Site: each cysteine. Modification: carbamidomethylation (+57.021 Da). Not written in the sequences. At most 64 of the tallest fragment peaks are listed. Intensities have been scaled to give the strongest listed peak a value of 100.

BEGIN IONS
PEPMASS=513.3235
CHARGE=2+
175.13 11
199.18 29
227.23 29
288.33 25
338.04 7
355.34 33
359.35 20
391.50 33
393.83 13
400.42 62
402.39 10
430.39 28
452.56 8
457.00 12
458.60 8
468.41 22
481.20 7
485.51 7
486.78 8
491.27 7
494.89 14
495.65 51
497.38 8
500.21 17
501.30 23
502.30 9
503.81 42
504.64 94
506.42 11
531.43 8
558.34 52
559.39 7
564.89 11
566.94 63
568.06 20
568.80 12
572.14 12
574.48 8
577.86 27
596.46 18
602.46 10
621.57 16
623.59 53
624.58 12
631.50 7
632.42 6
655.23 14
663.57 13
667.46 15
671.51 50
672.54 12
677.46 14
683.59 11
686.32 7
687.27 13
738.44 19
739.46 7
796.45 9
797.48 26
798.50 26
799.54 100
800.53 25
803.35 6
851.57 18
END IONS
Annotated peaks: y1 = 175.13, y2 = 288.33, y3 = 359.35, y4 = 430.39, y5 = 558.34, y6 = 671.51, y7 = 799.54, y7 2+ = 400.42, b2 = 227.23, b3 = 355.34, b4 = 468.41, b5 = 596.46, b6 = 667.46, b8 = 851.57, a2 = 199.18, parent-H2O 2+ = 504.64, y5 isotope = 559.39, y6 isotope = 672.54, y7 isotope = 800.53
Matches:
1. EPKLKAALR (80%)
Observed mass: 1024.632 Da

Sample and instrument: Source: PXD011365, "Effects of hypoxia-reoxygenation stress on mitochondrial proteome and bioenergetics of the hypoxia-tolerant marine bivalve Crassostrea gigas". The sample is from Magallana gigas. Experimental condition: material: gill mitochondria; extract: phosphoprotein-enriched mitochondrial proteins. The enzyme used for digestion was trypsin. Low-resolution MS/MS; allow 0.5 m/z on fragment masses.